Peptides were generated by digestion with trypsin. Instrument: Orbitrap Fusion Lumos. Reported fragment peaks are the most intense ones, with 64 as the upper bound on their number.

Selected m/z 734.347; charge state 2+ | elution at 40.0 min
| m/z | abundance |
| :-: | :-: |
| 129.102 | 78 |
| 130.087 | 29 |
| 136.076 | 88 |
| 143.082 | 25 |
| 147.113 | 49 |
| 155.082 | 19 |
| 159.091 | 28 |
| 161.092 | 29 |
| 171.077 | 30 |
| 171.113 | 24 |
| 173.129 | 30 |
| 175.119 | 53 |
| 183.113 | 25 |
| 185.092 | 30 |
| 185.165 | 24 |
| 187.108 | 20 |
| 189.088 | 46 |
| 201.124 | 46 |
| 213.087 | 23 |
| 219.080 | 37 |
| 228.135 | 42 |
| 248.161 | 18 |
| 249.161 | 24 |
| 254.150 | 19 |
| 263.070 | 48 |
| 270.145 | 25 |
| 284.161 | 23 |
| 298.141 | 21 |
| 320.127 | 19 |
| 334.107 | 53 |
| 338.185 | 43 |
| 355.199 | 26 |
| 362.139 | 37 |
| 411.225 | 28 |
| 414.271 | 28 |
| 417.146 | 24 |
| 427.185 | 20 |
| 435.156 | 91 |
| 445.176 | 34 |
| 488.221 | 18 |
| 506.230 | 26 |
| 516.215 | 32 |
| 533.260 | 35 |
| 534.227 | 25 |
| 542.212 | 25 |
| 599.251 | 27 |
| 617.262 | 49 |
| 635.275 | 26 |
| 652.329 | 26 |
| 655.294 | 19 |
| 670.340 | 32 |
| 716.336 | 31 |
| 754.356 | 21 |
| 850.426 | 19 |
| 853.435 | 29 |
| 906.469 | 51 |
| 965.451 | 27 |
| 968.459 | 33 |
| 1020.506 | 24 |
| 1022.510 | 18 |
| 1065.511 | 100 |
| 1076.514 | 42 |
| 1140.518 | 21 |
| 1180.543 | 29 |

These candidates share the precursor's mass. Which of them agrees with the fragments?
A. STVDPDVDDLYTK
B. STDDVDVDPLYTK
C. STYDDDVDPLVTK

A, that is, STVDPDVDDLYTK. The b and y ion matches total 10 for A, 4 for B and 3 for C.

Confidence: very strong
Marked peaks:
| m/z | ion |
|---|---|
| 147.11 | y1 |
| 248.16 | y2 |
| 411.23 | y3 |
| 754.36 | y6 |
| 853.44 | y7 |
| 968.46 | y8 |
| 1065.51 | y9 |
| 533.26 | y9²⁺ |
| 1180.54 | y10 |
| 189.09 | b2 |
| 129.10 | y1-H2O |
| 130.09 | y1-NH3 |
| 171.08 | b2-H2O |
| 270.15 | b3-H2O |
| 161.09 | a2 |
| 427.19 | VDPD internal |
| 542.21 | PDVDD internal |
| 655.29 | PDVDDL internal |
| 136.08 | Imm-Y |